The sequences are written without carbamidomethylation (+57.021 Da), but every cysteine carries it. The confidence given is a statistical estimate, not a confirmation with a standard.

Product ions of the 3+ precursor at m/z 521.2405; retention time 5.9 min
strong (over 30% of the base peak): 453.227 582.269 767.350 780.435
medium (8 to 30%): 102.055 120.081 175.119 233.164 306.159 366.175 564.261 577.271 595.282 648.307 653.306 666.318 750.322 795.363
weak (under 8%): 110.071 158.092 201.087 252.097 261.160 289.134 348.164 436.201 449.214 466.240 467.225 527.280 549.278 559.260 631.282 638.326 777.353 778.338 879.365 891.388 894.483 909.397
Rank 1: EVHTQAENAEFMR
Match confidence: almost certain, 99%
Modified residues: none | Chemical formula: C65H100N20O23S | Monoisotopic mass: 1560.6991 Da | Precursor mass error: +0.4 ppm | Backbone bonds with an ion: 10 of 12 | Residues the ladder does not order: E1-H3
Peak assignments: 175.12: y1 | 306.16: y2 | 453.23: y3 | 582.27: y4 | 653.31: y5 | 767.35: y6 | 366.18: b3 | 467.23: b4 | 595.28: b5 | 666.32: b6 | 795.36: b7 | 909.40: b8 | 158.09: y1-NH3 | 289.13: y2-NH3 | 436.20: y3-NH3 | 564.26: y4-H2O | 750.32: y6-NH3 | 879.37: y7-NH3 | 348.16: b3-H2O | 449.21: b4-H2O | 577.27: b5-H2O | 648.31: b6-H2O | 777.35: b7-H2O | 778.34: b7-NH3 | 891.39: b8-H2O | 102.06: a1 | 638.33: a6 | 201.09: internal-AE | 466.24: internal-VHTQ | 110.07: imm H | 120.08: imm F

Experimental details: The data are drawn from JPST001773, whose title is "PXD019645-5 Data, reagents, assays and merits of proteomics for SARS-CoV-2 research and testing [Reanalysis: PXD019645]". Digestion protease: trypsin. Source instrument: Orbitrap Fusion Lumos.